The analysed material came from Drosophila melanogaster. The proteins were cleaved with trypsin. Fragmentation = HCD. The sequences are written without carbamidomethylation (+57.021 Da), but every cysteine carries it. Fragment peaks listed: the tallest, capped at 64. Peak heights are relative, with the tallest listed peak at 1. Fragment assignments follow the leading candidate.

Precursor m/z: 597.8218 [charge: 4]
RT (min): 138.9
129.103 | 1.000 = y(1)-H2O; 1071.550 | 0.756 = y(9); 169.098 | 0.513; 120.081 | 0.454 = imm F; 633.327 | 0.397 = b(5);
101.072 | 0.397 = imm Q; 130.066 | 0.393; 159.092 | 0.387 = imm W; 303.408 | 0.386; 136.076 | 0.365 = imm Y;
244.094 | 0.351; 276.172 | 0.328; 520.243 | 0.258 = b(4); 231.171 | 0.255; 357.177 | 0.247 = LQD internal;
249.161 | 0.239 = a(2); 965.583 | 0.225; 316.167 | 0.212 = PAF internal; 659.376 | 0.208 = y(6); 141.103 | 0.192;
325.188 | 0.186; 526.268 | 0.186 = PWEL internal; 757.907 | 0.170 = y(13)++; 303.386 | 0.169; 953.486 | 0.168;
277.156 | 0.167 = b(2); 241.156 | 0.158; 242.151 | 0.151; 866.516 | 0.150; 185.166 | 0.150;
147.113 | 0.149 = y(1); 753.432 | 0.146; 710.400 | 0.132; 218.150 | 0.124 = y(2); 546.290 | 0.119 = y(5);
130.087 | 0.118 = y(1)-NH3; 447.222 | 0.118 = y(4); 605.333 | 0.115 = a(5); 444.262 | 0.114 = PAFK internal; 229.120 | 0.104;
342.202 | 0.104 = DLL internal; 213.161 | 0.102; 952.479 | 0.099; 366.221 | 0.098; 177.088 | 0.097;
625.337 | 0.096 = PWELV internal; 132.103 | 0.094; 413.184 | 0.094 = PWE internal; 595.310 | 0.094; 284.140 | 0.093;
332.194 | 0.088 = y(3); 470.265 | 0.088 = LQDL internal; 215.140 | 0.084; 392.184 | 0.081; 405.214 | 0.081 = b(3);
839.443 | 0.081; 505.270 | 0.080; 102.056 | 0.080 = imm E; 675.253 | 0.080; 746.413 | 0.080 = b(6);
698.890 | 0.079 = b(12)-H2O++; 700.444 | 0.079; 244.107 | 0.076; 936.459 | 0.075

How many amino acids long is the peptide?
Residue count: 20.

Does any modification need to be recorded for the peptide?
No, nothing to report.

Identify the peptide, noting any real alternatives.
YLQDLLQPAFKPWELVDNAK
Match probability: 0.99
Also possible: nothing close

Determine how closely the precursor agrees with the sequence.
From the calculated m/z, 597.8204, an error of +2.3 ppm follows.

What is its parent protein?
AT02348p (UQCR-C2, Q9VV75), residues 130 to 149.

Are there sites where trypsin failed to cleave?
The peptide contains none.

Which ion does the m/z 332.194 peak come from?
m/z 332.194, ion y(3), the last 3 residues (NAK), charge 1+.